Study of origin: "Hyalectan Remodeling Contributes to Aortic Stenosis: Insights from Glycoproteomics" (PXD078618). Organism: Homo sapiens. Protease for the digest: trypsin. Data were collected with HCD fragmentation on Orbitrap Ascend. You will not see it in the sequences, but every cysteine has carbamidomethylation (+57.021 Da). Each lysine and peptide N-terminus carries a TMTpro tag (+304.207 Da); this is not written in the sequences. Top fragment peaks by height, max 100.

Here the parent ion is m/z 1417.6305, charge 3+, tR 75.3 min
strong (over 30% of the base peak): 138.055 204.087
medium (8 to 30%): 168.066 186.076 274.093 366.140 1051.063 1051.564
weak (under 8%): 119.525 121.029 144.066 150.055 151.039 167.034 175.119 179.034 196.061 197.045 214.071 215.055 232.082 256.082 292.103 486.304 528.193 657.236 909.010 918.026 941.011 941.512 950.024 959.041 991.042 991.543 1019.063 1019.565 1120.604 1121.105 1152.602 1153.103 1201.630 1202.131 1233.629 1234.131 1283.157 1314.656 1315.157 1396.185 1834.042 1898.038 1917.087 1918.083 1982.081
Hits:
- M(+15.99)IENGSLSFLPTLR, glycosylated (about 2353 Da of glycan, composition uncertain) - 90%
Explained peaks:
- 175.119: y1 +R
- 486.304: y4 +PTL
- 1152.602: b8
- 138.055: HexNAc fragment
- 144.066: HexNAc fragment
- 168.066: HexNAc-2H2O
- 186.076: HexNAc-H2O
- 204.087: HexNAc
- 366.140: HexHexNAc
- 528.193: Hex2HexNAc
- 1051.063: Y1++
- 1233.629: Y3++
- 1314.656: Y4++
- 1898.038: Y0
- 1051.564: Y1++ M+1
- 1234.131: Y3++ M+1
- 1315.157: Y4++ M+1